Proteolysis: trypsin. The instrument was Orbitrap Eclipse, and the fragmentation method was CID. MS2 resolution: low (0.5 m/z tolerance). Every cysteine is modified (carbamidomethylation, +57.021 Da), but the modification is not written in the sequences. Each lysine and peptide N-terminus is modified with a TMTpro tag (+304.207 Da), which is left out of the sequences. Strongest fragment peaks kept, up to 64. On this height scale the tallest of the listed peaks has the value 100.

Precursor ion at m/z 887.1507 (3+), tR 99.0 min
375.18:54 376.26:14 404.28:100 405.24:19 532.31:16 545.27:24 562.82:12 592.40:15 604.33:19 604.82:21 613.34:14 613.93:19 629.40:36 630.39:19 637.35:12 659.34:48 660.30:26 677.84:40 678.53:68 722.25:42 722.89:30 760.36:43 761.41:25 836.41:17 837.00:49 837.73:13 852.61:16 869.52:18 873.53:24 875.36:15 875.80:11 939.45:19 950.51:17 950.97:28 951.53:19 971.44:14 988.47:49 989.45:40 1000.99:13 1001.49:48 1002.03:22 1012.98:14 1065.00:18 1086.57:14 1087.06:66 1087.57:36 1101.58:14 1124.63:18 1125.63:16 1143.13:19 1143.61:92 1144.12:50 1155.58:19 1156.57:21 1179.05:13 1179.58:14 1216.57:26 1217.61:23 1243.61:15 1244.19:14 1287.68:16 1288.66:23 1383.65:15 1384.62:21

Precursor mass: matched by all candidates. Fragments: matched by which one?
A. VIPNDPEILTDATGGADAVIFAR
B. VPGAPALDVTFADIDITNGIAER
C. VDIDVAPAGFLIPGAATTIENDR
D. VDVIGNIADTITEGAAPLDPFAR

Answer B: VPGAPALDVTFADIDITNGIAER. Match counts for b and y ions: 2 for A, 13 for B, 4 for C and 5 for D.

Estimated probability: 99%
Matched peaks:
375.18 y_3+
545.27 y_5+
659.34 y_6+
760.36 y_7+
873.53 y_8+
988.47 y_9+
1101.58 y_10+
1216.57 y_11+
1287.68 y_12+
875.36 y_16++
404.28 b_1+
629.40 b_4+
1124.63 b_9+
722.25 b_12++
836.41 b_14++
950.97 b_16++
1001.49 b_17++
1087.06 b_19++
1143.61 b_20++
1243.61 b_22++
971.44 y_9-NH3+
677.84 b_11-H2O++
405.24 b_1+ iso1
630.39 b_4+ iso1
660.30 y_6+ iso1
761.41 y_7+ iso1
1125.63 b_9+ iso1
1217.61 y_11+ iso1